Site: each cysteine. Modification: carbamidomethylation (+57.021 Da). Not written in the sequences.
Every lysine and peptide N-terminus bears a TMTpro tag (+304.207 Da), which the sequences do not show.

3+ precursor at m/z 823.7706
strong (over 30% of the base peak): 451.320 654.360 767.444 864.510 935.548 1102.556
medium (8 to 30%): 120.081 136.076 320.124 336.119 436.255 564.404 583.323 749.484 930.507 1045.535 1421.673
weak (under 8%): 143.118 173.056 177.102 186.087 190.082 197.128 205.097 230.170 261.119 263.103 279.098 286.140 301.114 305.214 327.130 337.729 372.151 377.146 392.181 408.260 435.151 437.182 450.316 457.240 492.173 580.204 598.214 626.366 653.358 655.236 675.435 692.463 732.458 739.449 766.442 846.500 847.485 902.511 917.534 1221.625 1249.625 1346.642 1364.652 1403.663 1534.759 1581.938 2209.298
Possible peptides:
* MFAIYDGFDGLAN[Deamidated]GQIK | 0.99
Calculated monoisotopic mass: 2468.2907 Da; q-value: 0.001; Protein: ATP-dependent 6-phosphofructokinase, platelet type (Pfkp, P47860); Protein positions: 443-459; Order not fixed by the main ion series: none
Labelled peaks: y1+ at 451.320, y2+ at 564.404, y3+ at 692.463, y4+ at 749.484, y5+ at 864.510, y6+ at 935.548, b1+ at 436.255, b2+ at 583.323, b3+ at 654.360, b4+ at 767.444, b5+ at 930.507, b6+ at 1045.535, b7+ at 1102.556, b8+ at 1249.625, b9+ at 1364.652, b10+ at 1421.673, b11+ at 1534.759, y3-NH3+ at 675.435, y4-NH3+ at 732.458, y5-NH3+ at 847.485, b9-H2O+ at 1346.642, b10-H2O+ at 1403.663, a1+ at 408.260, a3+ at 626.366, a4+ at 739.449, a5+ at 902.511, a8+ at 1221.625, int. DG at 173.056, int. GF-CO at 177.102, int. GQ at 186.087, int. GF at 205.097, int. FD at 263.103, int. YD at 279.098, int. DGL at 286.140, int. N[Deamidated]GQ at 301.114, int. DGF at 320.124, int. YDG at 336.119, int. AN[Deamidated]GQ at 372.151, int. GFDG at 377.146, int. IYD at 392.181, int. DGFD at 435.151, Imm-F at 120.081, Imm-Y at 136.076, tag ion at 305.214

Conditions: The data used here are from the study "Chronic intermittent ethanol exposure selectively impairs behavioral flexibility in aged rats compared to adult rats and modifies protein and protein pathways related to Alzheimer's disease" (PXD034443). The sample was obtained from Rattus norvegicus. Experimental condition: material: hippocampus; time: young adult (8 weeks old at start); tmt mix: ethanol gavage and water gavage rats; fraction: 8. Protein digestion was performed with trypsin. Acquisition instrument: Q Exactive HF.